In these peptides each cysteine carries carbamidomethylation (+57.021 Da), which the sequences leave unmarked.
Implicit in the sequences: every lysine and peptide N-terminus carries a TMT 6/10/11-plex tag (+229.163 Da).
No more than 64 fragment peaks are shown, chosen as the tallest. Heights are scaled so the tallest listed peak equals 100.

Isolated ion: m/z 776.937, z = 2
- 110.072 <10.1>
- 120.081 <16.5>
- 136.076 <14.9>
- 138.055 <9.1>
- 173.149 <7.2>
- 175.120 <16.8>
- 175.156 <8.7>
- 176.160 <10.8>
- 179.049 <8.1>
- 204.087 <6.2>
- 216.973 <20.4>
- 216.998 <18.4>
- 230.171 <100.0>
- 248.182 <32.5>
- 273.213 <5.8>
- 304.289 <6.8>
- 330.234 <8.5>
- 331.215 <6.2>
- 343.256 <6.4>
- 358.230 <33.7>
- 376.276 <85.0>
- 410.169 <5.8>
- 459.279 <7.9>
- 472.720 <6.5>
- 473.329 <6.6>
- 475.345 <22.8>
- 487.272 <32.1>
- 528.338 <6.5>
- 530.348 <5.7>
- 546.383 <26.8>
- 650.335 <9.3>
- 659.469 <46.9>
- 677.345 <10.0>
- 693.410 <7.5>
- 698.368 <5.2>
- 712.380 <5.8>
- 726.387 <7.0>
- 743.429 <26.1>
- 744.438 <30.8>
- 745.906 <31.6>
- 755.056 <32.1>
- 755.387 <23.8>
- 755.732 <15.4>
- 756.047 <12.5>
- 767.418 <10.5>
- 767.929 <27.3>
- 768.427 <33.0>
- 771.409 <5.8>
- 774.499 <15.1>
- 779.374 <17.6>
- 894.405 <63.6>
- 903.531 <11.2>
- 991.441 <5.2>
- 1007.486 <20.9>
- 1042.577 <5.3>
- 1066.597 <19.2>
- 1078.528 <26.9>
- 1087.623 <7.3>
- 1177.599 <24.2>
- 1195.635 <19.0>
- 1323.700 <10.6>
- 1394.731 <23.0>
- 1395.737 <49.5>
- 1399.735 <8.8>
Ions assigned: 376.276 [y1] | 475.345 [y2] | 546.383 [y3] | 659.469 [y4] | 330.234 [y4^2] | 774.499 [y5] | 903.531 [y6] | 1066.597 [y7] | 1195.635 [y8] | 358.230 [b1] | 487.272 [b2] | 650.335 [b3] | 779.374 [b4] | 894.405 [b5] | 1007.486 [b6] | 1078.528 [b7] | 1177.599 [b8] | 459.279 [a2] | 767.929 [precursor-H2O^2] | 768.427 [precursor-NH3^2] | 136.076 [imm(Y)] | 230.171 [cleaved tag]
Best hit: QEYEDIAVK
Est. probability: 99%
PTMs: only the fixed ones | Molecular formula: C64[13C]8H115N13[15N]2O22 | Theoretical neutral mass: 1551.8550 Da | Matched intensity: 55% | Organism: Rattus norvegicus | Measured neutral mass: 1551.859 Da | Residues whose order the peaks leave open: none

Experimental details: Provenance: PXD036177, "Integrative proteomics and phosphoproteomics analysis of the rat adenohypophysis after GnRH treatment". The sample under study is from Rattus norvegicus. The sample: material: adenohypophysis; multiplexed conditions: negative control and GnRH (gonadorelin) treated. Digestion enzyme: trypsin. Spectra were recorded on Q Exactive HF using HCD fragmentation.